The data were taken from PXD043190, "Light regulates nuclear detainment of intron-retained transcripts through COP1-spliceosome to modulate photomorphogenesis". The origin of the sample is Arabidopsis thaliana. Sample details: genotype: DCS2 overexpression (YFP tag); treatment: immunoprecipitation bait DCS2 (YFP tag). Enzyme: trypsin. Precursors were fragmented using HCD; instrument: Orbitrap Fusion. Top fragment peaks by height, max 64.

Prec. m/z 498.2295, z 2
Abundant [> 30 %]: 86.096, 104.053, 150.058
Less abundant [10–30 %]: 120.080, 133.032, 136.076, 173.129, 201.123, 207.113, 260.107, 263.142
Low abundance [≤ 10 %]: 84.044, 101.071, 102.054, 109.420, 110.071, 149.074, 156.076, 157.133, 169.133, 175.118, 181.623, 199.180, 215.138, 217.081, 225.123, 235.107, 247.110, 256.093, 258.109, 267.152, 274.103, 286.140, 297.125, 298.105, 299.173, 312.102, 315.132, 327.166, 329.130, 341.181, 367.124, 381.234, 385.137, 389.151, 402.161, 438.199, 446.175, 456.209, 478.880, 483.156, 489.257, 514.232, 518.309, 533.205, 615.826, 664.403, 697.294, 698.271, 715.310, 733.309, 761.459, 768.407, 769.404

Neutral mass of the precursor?
994.444 Da [(m/z − 1.00728) × 2].

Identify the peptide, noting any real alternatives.
MQEGSLSLM
Confidence: almost certain

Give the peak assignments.
ion	m/z
Imm-E-H2O	84.044
Imm-L/I	86.096
Imm-Q	101.071
Imm-E	102.054
Imm-M	104.053
y(1)+	150.058
int. SL-CO	173.129
int. SL	201.123
int. EGS-H2O	256.093
int. QE	258.109
b(2)+	260.107
y(2)+	263.142
int. EGS	274.103
int. QEG	315.132
b(3)+	389.151
int. QEGS	402.161
b(4)+	446.175
b(5)+	533.205
b(7)-H2O+	715.310
b(7)+	733.309

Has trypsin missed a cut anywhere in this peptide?
None.

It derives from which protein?
Acetyl-coenzyme A carboxylase carboxyl transferase subunit beta, chloroplastic (accD, P56765), residues 369 to 377.

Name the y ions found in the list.
y1 and y2.